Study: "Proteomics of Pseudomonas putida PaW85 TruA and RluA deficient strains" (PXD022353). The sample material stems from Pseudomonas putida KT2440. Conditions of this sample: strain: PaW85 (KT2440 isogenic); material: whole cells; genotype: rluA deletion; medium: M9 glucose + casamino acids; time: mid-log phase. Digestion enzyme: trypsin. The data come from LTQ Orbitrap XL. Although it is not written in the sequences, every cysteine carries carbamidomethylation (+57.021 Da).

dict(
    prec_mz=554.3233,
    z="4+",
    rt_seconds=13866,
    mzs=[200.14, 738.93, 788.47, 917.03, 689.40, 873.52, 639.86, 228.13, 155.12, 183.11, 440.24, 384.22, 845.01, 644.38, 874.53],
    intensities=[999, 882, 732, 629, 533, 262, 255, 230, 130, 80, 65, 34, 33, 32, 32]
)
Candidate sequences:
#1 NIGPSGLVVVIVREDLLGHAR [low, 45%]
#2 NIGPSGLVVVIVREDLIGHAR [low, 45%]
The I/L forms fit the peaks equally well.
Annotated peaks for the first candidate:
a2	200.14
y13²⁺	738.93
y14²⁺	788.47
y17²⁺	917.03
y12²⁺	689.40
y16²⁺	873.52
y11²⁺	639.86
b2	228.13
y4	440.24
y15²⁺	845.01